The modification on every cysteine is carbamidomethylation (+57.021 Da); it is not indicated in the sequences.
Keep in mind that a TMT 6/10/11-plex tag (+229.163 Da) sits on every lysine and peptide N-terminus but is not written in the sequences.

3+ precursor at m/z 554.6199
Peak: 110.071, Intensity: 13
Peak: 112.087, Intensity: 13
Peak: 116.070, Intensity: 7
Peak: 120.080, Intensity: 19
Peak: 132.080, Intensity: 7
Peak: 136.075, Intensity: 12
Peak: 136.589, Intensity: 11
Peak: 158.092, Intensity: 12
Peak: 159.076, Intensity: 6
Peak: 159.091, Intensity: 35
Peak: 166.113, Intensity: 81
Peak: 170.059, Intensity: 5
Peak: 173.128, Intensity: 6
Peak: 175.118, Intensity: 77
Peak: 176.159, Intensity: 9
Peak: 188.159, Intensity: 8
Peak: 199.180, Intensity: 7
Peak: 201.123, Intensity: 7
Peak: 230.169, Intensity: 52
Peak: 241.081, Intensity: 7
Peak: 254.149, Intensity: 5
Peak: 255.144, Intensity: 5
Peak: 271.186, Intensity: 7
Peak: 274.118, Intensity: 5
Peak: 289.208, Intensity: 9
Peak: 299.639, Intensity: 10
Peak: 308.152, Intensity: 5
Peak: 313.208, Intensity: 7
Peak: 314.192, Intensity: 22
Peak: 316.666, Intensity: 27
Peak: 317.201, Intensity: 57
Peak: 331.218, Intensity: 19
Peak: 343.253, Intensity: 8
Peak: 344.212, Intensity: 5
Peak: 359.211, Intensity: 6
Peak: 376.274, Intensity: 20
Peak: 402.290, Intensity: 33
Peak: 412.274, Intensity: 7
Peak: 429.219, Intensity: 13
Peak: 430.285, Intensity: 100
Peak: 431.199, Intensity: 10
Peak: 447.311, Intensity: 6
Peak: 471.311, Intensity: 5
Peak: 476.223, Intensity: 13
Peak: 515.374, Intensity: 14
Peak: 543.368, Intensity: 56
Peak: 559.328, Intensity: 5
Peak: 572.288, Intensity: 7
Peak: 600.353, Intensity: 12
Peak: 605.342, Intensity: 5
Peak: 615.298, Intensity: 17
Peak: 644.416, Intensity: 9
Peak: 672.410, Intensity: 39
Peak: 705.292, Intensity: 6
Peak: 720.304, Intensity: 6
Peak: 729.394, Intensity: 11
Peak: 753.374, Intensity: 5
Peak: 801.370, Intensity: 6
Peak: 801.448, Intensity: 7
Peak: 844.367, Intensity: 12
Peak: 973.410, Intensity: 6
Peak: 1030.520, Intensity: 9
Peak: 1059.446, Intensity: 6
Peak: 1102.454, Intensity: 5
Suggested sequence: SLIEEGGDWDRR
Assignment confidence: very high, 99%
Mods: only the fixed ones | Chemical formula: C68[13C]4H113N20[15N]O24 | Monoisotopic mass: 1660.8372 Da | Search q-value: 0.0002 | From protein: 26S proteasome non-ATPase regulatory subunit 6 (PSMD6, Q15008) | Residues: 166-177 | Residues the ladder does not order: G6-D8, W9-D10
Annotated peaks:
mz,ion
112.087,imm. R-NH3
158.092,y1-NH3
159.091,imm. W
166.113,y2++
175.118,y1
230.169,tag ion
289.208,a1
308.152,y4-NH3++
313.208,y2-H2O
314.192,y2-NH3
316.666,y4++
317.201,b1
331.218,y2
402.290,a2
412.274,b2-H2O
429.219,y3-NH3
430.285,b2
431.199,y7++
515.374,a3
543.368,b3
615.298,y4-NH3
644.416,a4
672.410,b4
801.448,b5
844.367,y7-NH3
973.410,y8-NH3
1030.520,b8
1102.454,y9-NH3

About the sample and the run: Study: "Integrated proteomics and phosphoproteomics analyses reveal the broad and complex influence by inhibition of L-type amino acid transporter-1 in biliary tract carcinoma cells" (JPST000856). Origin (species): Homo sapiens. Recorded for this sample: strain: KKU-100; material: biliary tract cancer cells; extract: whole proteome. Proteolysis was carried out with trypsin. The data come from Q Exactive.